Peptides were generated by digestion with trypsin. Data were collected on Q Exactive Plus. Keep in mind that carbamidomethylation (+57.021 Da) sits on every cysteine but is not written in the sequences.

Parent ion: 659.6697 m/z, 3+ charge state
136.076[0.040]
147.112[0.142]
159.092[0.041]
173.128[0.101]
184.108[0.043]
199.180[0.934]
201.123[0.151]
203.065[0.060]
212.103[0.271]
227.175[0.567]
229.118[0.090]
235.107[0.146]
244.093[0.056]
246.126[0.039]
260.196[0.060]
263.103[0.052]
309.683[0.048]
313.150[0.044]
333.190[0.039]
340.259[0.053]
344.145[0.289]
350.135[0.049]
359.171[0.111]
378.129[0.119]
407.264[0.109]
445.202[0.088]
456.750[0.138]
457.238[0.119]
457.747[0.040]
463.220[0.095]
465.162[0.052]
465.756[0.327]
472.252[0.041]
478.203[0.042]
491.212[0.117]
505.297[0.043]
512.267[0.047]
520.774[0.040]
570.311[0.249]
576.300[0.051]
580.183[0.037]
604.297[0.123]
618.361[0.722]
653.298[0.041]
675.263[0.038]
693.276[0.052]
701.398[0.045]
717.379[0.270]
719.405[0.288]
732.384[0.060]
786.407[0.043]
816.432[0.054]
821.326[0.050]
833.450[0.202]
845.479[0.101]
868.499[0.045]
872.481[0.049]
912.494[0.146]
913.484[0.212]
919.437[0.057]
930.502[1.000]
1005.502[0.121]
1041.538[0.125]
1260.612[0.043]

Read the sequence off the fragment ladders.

The precursor at m/z 659.6697 with charge 3+ has a neutral mass of 1975.987 Da.

With water plus a proton (19.018) as the starting point, the y ladder from the C-terminus reads:
y1 147.112: +128.094 = K
y2 260.196: +113.084 = L/I
y3 407.264: +147.068 = F
y5 618.361: +211.097 = perhaps N + P (order unknown)
y6 719.405: +101.044 = T
y7 833.450: +114.045 = N
y8 930.502: +97.052 = P
y(n) 1260.612: +330.110 = a gap of unknown composition
From the last y ion to the whole peptide (MH+): 716.38 = a gap of unknown composition

b ions: N-terminus first, starting mass one proton (1.007):
b2 227.175: +226.168 = possibly L/I + L/I
b3 340.259: +113.084 = L/I
b5 570.311: +230.052 = possibly D + D
b6 717.379: +147.068 = F
b8 919.437: +202.058 = perhaps A + M, or D + S (order unknown)

The complement of y 930.502 lies 128.06 from b 919.437: Q

Sequence with mass gaps: [226.168 Da]L[230.052 Da]F[202.058 Da]QPNT[211.097 Da]FLK. Any L could be I.

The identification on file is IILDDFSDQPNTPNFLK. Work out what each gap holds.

II weighs 226.168, for the gap of 226.168.
DD weighs 230.054, for the gap of 230.052.
SD weighs 202.059, for the gap of 202.058.
PN weighs 211.096, for the gap of 211.097.
Peptide mass: 1975.989 Da (calculated).

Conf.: 0.99
Peak labels:
y1	147.112
int(PN-CO)	184.108
a2	199.180
int(LD-CO)	201.123
int(SD)	203.065
int(PN)	212.103
b2	227.175
int(LD)	229.118
int(FS)	235.107
int(DQ)	244.093
y2	260.196
int(DF)	263.103
y5++	309.683
int(PNT)	313.150
b3	340.259
int(LDD)	344.145
int(DFS)	350.135
int(PNF)	359.171
int(DDF)	378.129
y3	407.264
y8-H2O++	456.750
y8-NH3++	457.238
int(DDFS)	465.162
y8++	465.756
int(PNFL)	472.252
int(LDDF)	491.212
y9-H2O++	520.774
b5	570.311
y5	618.361
y6-H2O	701.398
b6	717.379
y6	719.405
b7-H2O	786.407
y7	833.450
y8-H2O	912.494
y8-NH3	913.484
b8	919.437
y8	930.502
y9-NH3	1041.538
y11	1260.612